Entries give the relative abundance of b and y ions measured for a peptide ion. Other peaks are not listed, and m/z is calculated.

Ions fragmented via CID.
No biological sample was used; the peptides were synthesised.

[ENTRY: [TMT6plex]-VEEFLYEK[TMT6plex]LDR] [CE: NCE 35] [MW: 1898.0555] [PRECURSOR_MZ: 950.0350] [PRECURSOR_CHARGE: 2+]
329.24   9.0 b1
403.23   2.0 y3
458.28   17.0 b2
587.32   22.0 b3
656.88   7.0 y8^2+
721.40   8.0 y9^2+
734.39   22.0 b4
748.92   9.0 b8^2+
760.49   30.0 y4
785.92   4.0 y10^2+
805.47   7.0 b9^2+
847.48   28.0 b5
862.98   100.0 b10^2+
889.53   8.0 y5
1010.54   11.0 b6
1052.59   23.0 y6
1139.58   28.0 b7
1165.68   14.0 y7
1312.75   24.0 y8
1441.79   17.0 y9
1496.84   7.0 b8
1570.83   26.0 y10
1609.92   3.0 b9
1724.95   90.0 b10

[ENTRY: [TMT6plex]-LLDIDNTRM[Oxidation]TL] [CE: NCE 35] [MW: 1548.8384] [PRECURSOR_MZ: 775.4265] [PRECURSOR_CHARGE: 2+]
343.25   18.2 b1
456.34   9.1 b2
571.37   100.0 b3
585.84   18.2 b8^2+
709.88   18.2 b10^2+
751.38   45.5 y6
799.48   72.7 b5
979.49   45.5 y8
1094.51   9.1 y9
1207.60   9.1 y10

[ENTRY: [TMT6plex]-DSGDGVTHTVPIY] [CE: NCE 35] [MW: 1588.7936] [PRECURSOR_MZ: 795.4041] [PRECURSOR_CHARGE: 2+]
295.17   2.0 y2
345.20   13.0 b1
392.22   36.0 y3
489.25   1.0 b3
491.29   8.0 y4
499.74   14.0 b8^2+
550.26   44.0 b9^2+
592.33   3.0 y5
599.80   32.0 b10^2+
604.28   22.0 b4
623.31   1.0 y12^2+
648.33   18.0 b11^2+
661.30   3.0 b5
704.87   94.0 b12^2+
729.39   7.0 y6
760.37   12.0 b6
830.44   3.0 y7
861.42   13.0 b7
929.51   1.0 y8
986.53   7.0 y9
998.47   9.0 b8
1099.52   9.0 b9
1198.59   100.0 b10
1245.61   8.0 y12

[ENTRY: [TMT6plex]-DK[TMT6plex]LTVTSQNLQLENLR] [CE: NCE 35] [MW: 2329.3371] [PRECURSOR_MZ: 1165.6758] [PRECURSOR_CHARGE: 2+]
345.20   2.0 b1
402.25   3.0 y3
531.29   2.0 y4
644.37   4.0 y5
702.46   11.0 b2
723.42   6.0 b9^2+
772.43   5.0 y6
779.96   4.0 b10^2+
815.54   7.0 b3
843.99   8.0 b11^2+
885.52   4.0 y7
900.54   3.0 b12^2+
916.59   8.0 b4
965.06   5.0 b13^2+
993.58   100.0 y15^2+
999.56   6.0 y8
1015.66   8.0 b5
1022.08   5.0 b14^2+
1078.62   9.0 b15^2+
1116.70   5.0 b6
1127.62   5.0 y9
1203.73   2.0 b7
1214.65   8.0 y10
1315.70   16.0 y11
1331.79   4.0 b8
1414.76   5.0 y12
1445.84   4.0 b9
1515.81   12.0 y13
1558.92   3.0 b10
1628.90   4.0 y14
1686.98   3.0 b11
1800.06   2.0 b12
1929.11   4.0 b13
1986.15   2.0 y15

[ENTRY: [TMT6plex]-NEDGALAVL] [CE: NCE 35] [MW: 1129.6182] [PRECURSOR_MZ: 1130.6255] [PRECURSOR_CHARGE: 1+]
344.21   1.0 b1
473.26   4.0 b2
588.28   32.0 b3
645.30   4.0 b4
716.34   24.0 b5
829.43   40.0 b6
900.46   75.0 b7
999.53   100.0 b8

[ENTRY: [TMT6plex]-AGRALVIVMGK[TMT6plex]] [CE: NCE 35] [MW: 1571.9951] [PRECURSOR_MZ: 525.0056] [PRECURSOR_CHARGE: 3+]
257.67   8.0 b3^2+
282.67   2.0 y3^2+
293.19   3.0 b4^2+
301.21   2.0 b1
332.21   1.0 y4^2+
349.73   9.0 b5^2+
358.23   3.0 b2
376.28   59.0 y1
388.75   1.0 y5^2+
399.26   23.0 b6^2+
433.30   85.0 y2
438.28   2.0 y6^2+
455.81   64.0 b7^2+
494.82   3.0 y7^2+
505.34   61.0 b8^2+
514.33   5.0 b3
564.34   77.0 y3
570.86   34.0 b9^2+
585.37   9.0 b4
599.37   100.0 b10^2+
608.39   12.0 y9^2+
636.90   6.0 y10^2+
663.41   51.0 y4
698.45   6.0 b5
776.49   15.0 y5
797.52   12.0 b6
875.56   3.0 y6
910.60   12.0 b7
988.64   1.0 y7
1009.67   8.0 b8
1059.68   2.0 y8
1140.71   1.0 b9

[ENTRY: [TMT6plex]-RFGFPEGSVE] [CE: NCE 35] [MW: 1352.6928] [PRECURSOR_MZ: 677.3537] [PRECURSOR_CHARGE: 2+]
247.13   5.0 y2
386.27   7.0 b1
391.18   2.0 y4
417.74   20.0 b5^2+
482.27   91.0 b6^2+
510.78   8.0 b7^2+
520.22   3.0 y5
533.34   3.0 b2
554.29   100.0 b8^2+
590.36   49.0 b3
603.83   35.0 b9^2+
617.28   24.0 y6
737.43   24.0 b4
764.35   3.0 y7
834.48   2.0 b5
963.52   7.0 b6
968.44   1.0 y9
1020.55   4.0 b7
1107.58   11.0 b8
1206.65   3.0 b9

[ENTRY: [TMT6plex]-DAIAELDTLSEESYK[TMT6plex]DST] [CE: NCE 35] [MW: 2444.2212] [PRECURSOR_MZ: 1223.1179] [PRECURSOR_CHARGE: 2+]
345.20   6.8 b1
416.23   10.2 b2
529.32   15.3 b3
600.36   16.9 b4
637.80   1.7 y9^2+
679.38   16.9 y4
729.40   37.3 b5
744.87   8.5 y11^2+
842.45   47.5 y5
858.92   10.2 y13^2+
923.44   20.3 y14^2+
929.48   28.8 y6
957.51   61.0 b7
958.96   10.2 y15^2+
1015.50   40.7 y16^2+
1051.02   20.3 y17^2+
1058.52   40.7 y7
1062.56   27.1 b15^2+
1120.07   100.0 b16^2+
1163.59   78.0 b17^2+
1187.56   37.3 y8
1258.67   10.2 b10
1274.59   25.4 y9
1387.68   22.0 y10
1488.73   39.0 y11
1516.76   3.4 b12
1603.75   16.9 y12
1716.84   5.1 y13
1766.85   6.8 b14
1845.88   6.8 y14
1916.92   3.4 y15

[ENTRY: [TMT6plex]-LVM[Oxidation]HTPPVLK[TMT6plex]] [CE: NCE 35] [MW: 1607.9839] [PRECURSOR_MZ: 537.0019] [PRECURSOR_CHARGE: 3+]
343.25   3.0 b1
363.71   3.0 b4^2+
376.28   2.0 y1
391.77   100.0 y5^2+
414.24   26.0 b5^2+
442.32   3.0 b2
489.36   3.0 y2
510.82   8.0 y7^2+
589.36   1.0 b3
685.48   4.0 y4
726.42   4.0 b4
782.53   13.0 y5
827.46   20.0 b5

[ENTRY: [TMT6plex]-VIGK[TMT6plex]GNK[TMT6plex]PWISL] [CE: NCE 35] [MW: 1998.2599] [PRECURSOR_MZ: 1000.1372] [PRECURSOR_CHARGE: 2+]
329.24   10.3 b1
442.32   5.2 b2
486.81   3.1 y6^2+
499.34   6.2 b3
514.34   4.1 b6^2+
572.34   2.1 y8^2+
615.35   4.1 y5
692.97   49.5 b7^2+
741.49   14.4 b8^2+
750.97   2.1 y9^2+
779.48   12.4 y10^2+
834.53   71.1 b9^2+
836.02   15.5 y11^2+
856.60   11.3 b4
891.07   100.0 b10^2+
913.62   6.2 b5
934.59   54.6 b11^2+
972.61   13.4 y6
1027.67   9.3 b6
1086.65   2.1 y7
1143.67   11.3 y8
1384.92   17.5 b7
1500.93   2.1 y9
1557.95   7.2 y10
1671.04   9.3 y11

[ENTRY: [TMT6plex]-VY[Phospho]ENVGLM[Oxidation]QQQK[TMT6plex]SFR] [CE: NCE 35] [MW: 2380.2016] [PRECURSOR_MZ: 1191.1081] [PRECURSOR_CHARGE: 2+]
409.22   4.0 y3
572.27   5.0 b2
575.83   1.0 y7^2+
649.35   2.0 y8^2+
701.31   11.0 b3
705.89   4.0 y9^2+
734.40   4.0 y10^2+
766.48   10.0 y4
783.93   4.0 y11^2+
815.35   13.0 b4
894.54   15.0 y5
905.48   3.0 y13^2+
914.42   32.0 b5
971.44   15.0 b6
987.00   10.0 b12^2+
1022.59   10.0 y6
1026.99   10.0 y14^2+
1030.52   2.0 b13^2+
1084.53   37.0 b7
1104.05   8.0 b14^2+
1150.65   100.0 y7
1231.56   7.0 b8
1297.69   9.0 y8
1359.62   4.0 b9
1410.77   3.0 y9
1467.79   24.0 y10
1487.68   2.0 b10
1566.86   6.0 y11
1615.74   6.0 b11
1680.91   8.0 y12
1809.95   4.0 y13
1973.00   6.0 b12

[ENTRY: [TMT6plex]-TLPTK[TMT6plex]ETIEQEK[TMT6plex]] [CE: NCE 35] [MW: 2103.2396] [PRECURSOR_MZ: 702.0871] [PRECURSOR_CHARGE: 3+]
331.22   16.2 b1
376.28   19.1 y1
444.30   22.1 b2
500.33   8.8 b5^2+
505.32   11.8 y2
564.86   23.5 b6^2+
615.38   38.2 b7^2+
633.38   25.0 y3
642.40   1.5 b4
671.92   19.1 b8^2+
731.93   5.9 y8^2+
736.44   45.6 b9^2+
762.42   26.5 y4
782.45   2.9 y9^2+
800.47   11.8 b10^2+
830.98   100.0 y10^2+
864.99   30.9 b11^2+
875.50   13.2 y5
887.52   30.9 y11^2+
976.55   48.5 y6
1105.59   4.4 y7
1128.70   1.5 b6

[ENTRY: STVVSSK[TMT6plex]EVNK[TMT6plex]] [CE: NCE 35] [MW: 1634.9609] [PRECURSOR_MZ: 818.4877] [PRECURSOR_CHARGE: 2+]
288.16   7.0 b3
376.28   43.0 y1
387.22   2.0 b4
490.32   24.0 y2
524.30   2.0 b8^2+
538.35   9.0 y5^2+
561.29   4.0 b6
573.83   29.0 b9^2+
581.86   28.0 y6^2+
589.39   49.0 y3
625.38   86.0 y7^2+
630.85   5.0 b10^2+
674.91   68.0 y8^2+
718.43   60.0 y4
724.45   100.0 y9^2+
774.97   27.0 y10^2+
918.55   31.0 b7
1047.59   54.0 b8
1146.66   47.0 b9
1162.72   21.0 y6
1249.75   40.0 y7
1260.70   47.0 b10
1348.82   5.0 y8

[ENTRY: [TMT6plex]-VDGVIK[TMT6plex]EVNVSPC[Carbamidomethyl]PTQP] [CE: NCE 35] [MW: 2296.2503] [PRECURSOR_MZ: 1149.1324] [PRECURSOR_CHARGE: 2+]
345.18   2.0 y3
442.23   5.0 y4
444.27   10.0 b2
600.36   8.0 b4
602.26   2.0 y5
699.31   13.0 y6
706.93   4.0 b9^2+
713.44   7.0 b5
756.46   11.0 b10^2+
786.35   14.0 y7
799.98   14.0 b11^2+
848.51   2.0 b12^2+
849.46   2.0 y13^2+
885.41   3.0 y8
898.99   1.0 y14^2+
927.50   1.0 y15^2+
928.52   52.0 b13^2+
977.05   6.0 b14^2+
999.46   10.0 y9
1027.57   11.0 b15^2+
1070.70   15.0 b6
1091.60   100.0 b16^2+
1098.52   2.0 y10
1199.74   6.0 b7
1227.57   2.0 y11
1298.81   18.0 b8
1412.85   3.0 b9
1511.92   39.0 b10
1584.83   3.0 y12
1598.95   32.0 b11
1696.00   2.0 b12
1854.00   7.0 y15
1856.04   8.0 b13